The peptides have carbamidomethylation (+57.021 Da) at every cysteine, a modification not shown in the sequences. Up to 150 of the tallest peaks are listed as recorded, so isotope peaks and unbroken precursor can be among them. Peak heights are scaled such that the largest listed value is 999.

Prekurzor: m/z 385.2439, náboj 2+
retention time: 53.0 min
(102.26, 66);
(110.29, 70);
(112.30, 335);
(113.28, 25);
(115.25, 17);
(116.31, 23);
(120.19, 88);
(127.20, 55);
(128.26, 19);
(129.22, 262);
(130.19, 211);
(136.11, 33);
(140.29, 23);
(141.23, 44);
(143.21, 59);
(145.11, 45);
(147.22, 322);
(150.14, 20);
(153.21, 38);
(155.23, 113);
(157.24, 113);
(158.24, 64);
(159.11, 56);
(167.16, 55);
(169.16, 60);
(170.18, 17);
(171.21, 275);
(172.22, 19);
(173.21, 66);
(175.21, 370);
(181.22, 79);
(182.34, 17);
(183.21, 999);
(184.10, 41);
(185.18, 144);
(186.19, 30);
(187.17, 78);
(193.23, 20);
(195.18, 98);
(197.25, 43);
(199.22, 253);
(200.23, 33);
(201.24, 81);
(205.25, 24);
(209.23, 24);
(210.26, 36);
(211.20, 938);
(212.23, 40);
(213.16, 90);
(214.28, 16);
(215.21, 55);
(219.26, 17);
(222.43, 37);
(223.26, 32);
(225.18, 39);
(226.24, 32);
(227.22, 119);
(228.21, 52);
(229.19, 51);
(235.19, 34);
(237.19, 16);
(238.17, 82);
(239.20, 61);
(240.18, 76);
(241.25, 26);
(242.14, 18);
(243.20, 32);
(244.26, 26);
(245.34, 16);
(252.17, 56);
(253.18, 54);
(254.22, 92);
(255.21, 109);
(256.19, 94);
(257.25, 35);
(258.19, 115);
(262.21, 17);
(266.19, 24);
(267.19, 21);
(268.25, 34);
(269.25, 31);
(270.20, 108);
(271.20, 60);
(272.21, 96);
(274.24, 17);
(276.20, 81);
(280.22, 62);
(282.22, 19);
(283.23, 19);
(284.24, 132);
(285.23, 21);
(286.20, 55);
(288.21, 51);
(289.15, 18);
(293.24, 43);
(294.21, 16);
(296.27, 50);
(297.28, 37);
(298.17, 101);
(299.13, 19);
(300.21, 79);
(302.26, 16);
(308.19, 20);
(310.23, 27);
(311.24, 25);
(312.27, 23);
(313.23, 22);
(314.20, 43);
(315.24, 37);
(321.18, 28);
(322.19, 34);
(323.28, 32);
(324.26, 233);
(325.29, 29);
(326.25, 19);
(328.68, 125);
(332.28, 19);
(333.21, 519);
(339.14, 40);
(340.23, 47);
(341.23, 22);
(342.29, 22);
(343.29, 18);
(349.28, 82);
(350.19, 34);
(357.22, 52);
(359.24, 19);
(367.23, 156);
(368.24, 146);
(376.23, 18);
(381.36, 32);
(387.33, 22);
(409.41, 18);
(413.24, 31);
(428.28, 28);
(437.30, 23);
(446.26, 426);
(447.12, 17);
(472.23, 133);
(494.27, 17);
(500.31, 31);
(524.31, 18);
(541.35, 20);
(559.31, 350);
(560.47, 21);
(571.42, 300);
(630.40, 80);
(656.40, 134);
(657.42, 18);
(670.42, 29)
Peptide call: [Delta:H(2)C(2)]-LALIGEK (fair, 65%)
Precursor neutral mass: 768.473 Da
Peak labels:
  147.22 y_1
  276.20 y_2
  333.21 y_3
  446.26 y_4
  559.31 y_5
  630.40 y_6
  211.20 b_2
  324.26 b_3
  437.30 b_4
  129.22 y_1-H2O
  258.19 y_2-H2O
  428.28 y_4-H2O
  183.21 a_2
  296.27 a_3
  447.12 y_4+i
  560.47 y_5+i

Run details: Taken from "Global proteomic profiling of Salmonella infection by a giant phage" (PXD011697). The sample: organism: Salmonella enterica serovar Typhimurium; material: cells; medium: M9CA medium with glucose. Proteins were proteolysed with trypsin. Measurements were performed with Orbitrap Fusion Lumos as the instrument. MS2 resolution: low (0.5 m/z tolerance).